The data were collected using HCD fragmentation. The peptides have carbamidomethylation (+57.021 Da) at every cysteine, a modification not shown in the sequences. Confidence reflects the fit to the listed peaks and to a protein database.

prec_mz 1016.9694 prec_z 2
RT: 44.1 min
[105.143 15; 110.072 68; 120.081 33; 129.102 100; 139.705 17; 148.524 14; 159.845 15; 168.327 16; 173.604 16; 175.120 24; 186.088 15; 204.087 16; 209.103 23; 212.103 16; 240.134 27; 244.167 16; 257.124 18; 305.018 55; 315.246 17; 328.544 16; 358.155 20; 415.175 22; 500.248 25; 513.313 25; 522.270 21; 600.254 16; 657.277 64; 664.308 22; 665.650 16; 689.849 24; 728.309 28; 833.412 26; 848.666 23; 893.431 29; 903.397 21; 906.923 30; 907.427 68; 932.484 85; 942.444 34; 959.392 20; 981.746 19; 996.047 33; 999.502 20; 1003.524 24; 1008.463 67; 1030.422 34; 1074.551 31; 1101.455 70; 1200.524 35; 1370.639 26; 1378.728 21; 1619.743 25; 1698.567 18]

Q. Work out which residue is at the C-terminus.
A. Methionine (M)

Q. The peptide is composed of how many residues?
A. Residues: 21.

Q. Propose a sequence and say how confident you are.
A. KEGGQYGLVAACAAGGQGHAM
ID confidence: 99%

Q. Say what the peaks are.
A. 110.072 -> imm. H, 186.088 -> int(GQ), 209.103 -> int(HA), 240.134 -> b_2-H2O, 257.124 -> int(AAGG), 358.155 -> y_3, 415.175 -> y_4, 500.248 -> b_5, 600.254 -> y_6, 657.277 -> y_7, 728.309 -> y_8, 833.412 -> b_8, 906.923 -> b_19^2+, 932.484 -> b_9, 942.444 -> b_20^2+, 959.392 -> y_10, 1003.524 -> b_10, 1008.463 -> precursor-NH3^2+, 1030.422 -> y_11, 1074.551 -> b_11, 1101.455 -> y_12, 1200.524 -> y_13, 1370.639 -> y_15

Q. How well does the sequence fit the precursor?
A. The deviation from the calculated m/z of 1016.9700 is -0.6 ppm.

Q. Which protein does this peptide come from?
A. Trifunctional enzyme subunit beta, mitochondrial (HADHB, P55084), residues 447 to 467.

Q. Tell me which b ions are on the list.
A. b5, b8, b9, b10, b11, b19 and b20.

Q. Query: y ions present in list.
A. y3, y4, y6, y7, y8, y10, y11, y12, y13 and y15.